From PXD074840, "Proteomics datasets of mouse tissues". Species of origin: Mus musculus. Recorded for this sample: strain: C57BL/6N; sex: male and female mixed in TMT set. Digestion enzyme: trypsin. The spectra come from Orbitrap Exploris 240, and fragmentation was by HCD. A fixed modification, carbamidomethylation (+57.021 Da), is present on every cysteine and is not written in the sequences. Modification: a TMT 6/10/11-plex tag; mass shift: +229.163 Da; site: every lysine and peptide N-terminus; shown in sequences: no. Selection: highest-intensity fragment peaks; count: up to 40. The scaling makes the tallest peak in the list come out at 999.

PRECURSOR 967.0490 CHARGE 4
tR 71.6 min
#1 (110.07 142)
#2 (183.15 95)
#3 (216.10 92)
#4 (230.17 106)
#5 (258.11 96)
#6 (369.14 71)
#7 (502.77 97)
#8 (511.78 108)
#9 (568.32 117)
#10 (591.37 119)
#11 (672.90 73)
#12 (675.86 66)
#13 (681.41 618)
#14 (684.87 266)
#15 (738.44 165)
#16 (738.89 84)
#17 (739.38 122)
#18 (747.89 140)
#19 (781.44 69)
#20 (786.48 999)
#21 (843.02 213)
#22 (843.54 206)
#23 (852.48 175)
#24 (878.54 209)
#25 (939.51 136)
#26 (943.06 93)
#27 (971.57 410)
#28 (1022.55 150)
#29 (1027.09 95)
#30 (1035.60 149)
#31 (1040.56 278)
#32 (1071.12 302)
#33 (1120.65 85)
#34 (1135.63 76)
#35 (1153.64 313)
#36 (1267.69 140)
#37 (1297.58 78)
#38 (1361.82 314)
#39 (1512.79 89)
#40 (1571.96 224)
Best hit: LTFFNSTLNTSGLVAQGEALPIPGAHRPGLVTK
Chance of being right: 0.99
PTMs: only the fixed ones
Calculated mass: 3864.1667 Da
Error: +0.0 ppm
Intensity explained: 79%
Bonds covered: 17 of 32
Organism: Mus musculus
Neutral mass: 3864.167 Da
Residues the ladder does not order: L1-F3, T10-G12, P21-I22, P23-K33
Interpreted peaks:
#1 (110.07 142) [imm H]
#2 (183.15 95) [unassigned]
#3 (216.10 92) [int NT]
#4 (230.17 106) [tag ion]
#5 (258.11 96) [int GEA]
#6 (369.14 71) [unassigned]
#7 (502.77 97) [unassigned]
#8 (511.78 108) [unassigned]
#9 (568.32 117) [unassigned]
#10 (591.37 119) [b3]
#11 (672.90 73) [y11-NH3++]
#12 (675.86 66) [unassigned]
#13 (681.41 618) [y11++]
#14 (684.87 266) [unassigned]
#15 (738.44 165) [b4]
#16 (738.89 84) [unassigned]
#17 (739.38 122) [unassigned]
#18 (747.89 140) [unassigned]
#19 (781.44 69) [unassigned]
#20 (786.48 999) [y13++]
#21 (843.02 213) [y14++]
#22 (843.54 206) [unassigned]
#23 (852.48 175) [b5]
#24 (878.54 209) [y15++]
#25 (939.51 136) [b6]
#26 (943.06 93) [y16++]
#27 (971.57 410) [y17++]
#28 (1022.55 150) [b7-H2O]
#29 (1027.09 95) [y18-NH3++]
#30 (1035.60 149) [y18++]
#31 (1040.56 278) [b7]
#32 (1071.12 302) [y19++]
#33 (1120.65 85) [y20++]
#34 (1135.63 76) [b8-H2O]
#35 (1153.64 313) [b8]
#36 (1267.69 140) [b9]
#37 (1297.58 78) [unassigned]
#38 (1361.82 314) [y11]
#39 (1512.79 89) [b12]
#40 (1571.96 224) [y13]